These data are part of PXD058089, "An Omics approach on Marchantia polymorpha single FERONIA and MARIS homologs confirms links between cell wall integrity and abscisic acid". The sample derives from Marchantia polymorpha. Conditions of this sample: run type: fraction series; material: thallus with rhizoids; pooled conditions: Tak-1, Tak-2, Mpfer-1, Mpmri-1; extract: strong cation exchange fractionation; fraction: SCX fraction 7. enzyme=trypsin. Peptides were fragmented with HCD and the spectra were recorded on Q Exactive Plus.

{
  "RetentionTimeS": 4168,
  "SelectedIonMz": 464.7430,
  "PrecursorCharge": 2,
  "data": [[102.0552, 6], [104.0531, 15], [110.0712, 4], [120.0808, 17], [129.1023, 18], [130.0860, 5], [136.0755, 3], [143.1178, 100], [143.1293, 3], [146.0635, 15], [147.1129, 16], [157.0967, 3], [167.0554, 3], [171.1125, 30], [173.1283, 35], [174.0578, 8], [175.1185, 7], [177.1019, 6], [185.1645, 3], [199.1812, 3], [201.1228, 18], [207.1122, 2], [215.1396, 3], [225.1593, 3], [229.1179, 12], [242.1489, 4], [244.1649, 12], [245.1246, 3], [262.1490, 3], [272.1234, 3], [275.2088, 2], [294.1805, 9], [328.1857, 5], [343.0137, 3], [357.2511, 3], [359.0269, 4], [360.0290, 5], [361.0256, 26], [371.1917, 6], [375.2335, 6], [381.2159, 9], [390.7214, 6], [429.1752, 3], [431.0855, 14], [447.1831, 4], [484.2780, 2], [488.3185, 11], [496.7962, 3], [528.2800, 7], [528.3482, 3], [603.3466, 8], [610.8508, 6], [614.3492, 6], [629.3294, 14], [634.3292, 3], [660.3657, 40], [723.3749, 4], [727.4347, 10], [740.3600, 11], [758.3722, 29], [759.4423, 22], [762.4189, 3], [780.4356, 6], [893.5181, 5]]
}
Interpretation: GLETFSFK
Match confidence: 0.99
Competing matches: nothing close
Formula: C44H65N9O13
Calculated mass: 927.4702 Da
Share of listed intensity explained: 41%
Measured neutral mass: 927.471 Da
Ions assigned:
m/z 102.0552: imm(E)
m/z 120.0808: imm(F)
m/z 129.1023: y1-H2O
m/z 130.0860: y1-NH3
m/z 143.1178: a2
m/z 147.1129: y1
m/z 171.1125: b2
m/z 294.1805: y2
m/z 381.2159: y3
m/z 528.2800: y4
m/z 629.3294: y5
m/z 740.3600: y6-H2O
m/z 758.3722: y6
Probable co-eluting peptide: GLVGDIISR (2+), giving y1 175.1185, y2 262.1490, y3 375.2335, y4 488.3185, y5 603.3466, y6 660.3657